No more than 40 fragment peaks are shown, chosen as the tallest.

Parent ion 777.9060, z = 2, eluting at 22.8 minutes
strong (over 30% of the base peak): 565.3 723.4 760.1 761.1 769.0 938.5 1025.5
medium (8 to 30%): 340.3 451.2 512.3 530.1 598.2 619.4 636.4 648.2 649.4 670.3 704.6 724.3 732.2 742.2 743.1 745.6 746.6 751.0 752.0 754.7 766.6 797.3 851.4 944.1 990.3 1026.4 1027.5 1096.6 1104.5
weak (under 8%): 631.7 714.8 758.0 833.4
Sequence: TSAQAASSQSANK(+304.21)
Match probability: 0.99
PTMs: a TMTpro tag on K13 | Theoretical neutral mass: 1553.7970 Da | Precursor error: +0.3 ppm | Share of listed intensity explained: 57% | Cleavages seen: 8 of 12 | Taxon: Homo sapiens
What each peak is: y1 = 451.2, b6-H2O = 512.3, b6 = 530.1, y2 = 565.3, y3-NH3 = 619.4, y3 = 636.4, y4 = 723.4, y4 M+1 = 724.3, precursor-H2O++ = 769.0, y5-H2O = 833.4, y5 = 851.4, y6 = 938.5, b11 = 990.3, y7 = 1025.5, y7 M+1 = 1026.4, y8 = 1096.6, b12 = 1104.5

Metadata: Organism: Homo sapiens. Experimental condition: strain: HEK293; material: streptavidin pulldown of cell lysate; extract: biotinylated proteins (BASU proximity labelling, streptavidin enrichment); mixed conditions: ZIKV sfRNA-BoxB or control RNA motif, Zika virus or mock infection. enzyme=trypsin. Measured on Q Exactive HF (CID). Fragment m/z values are accurate only to about 0.5.